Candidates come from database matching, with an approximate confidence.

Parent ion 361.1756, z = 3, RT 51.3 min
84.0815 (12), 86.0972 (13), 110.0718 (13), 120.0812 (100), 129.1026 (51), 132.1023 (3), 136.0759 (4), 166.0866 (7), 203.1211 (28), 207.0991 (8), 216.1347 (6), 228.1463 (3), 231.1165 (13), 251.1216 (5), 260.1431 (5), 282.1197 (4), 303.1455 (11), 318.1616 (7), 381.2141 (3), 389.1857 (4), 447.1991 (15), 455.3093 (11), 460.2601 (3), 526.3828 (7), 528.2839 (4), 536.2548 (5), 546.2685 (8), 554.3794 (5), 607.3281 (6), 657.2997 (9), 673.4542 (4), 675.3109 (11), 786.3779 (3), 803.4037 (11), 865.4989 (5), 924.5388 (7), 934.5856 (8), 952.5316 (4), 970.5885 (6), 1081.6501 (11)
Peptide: FMKEVGSHF
Assignment confidence: high
Mods: none
Molecular formula: C50H72N12O13S
Calculated mass: 1080.5063 Da
Bonds covered: 6 of 8
Protein's organism: Homo sapiens
Order taken from the database: F1-M2, G6-S7
Assigned peaks: immonium K-NH3 84.0815 | immonium H 110.0718 | immonium F 120.0812 | y1 166.0866 | a2 251.1216 | int. MK 260.1431 | int. GSH 282.1197 | y2 303.1455 | b5^2 318.1616 | int. MKE 389.1857 | y4 447.1991 | b4 536.2548 | y5 546.2685 | y6-H2O 657.2997 | y6 675.3109 | y7-NH3 786.3779 | y7 803.4037
Probably co-isolated: ARVKVFSKF (3+, m/z 361.22): b2 228.1463 | y3 381.2141 | b4 455.3093 | y4 528.2839 | b5 554.3794

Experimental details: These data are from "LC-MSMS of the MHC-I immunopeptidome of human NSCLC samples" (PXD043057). Biological source: Homo sapiens. Conditions of this sample: material: lung tumor tissue; clinical group: non-small cell lung carcinoma; extract: MHC class I immunoprecipitation (W6/32), eluted peptides. No protease was used to prepare these peptides. Measured on orbitrap.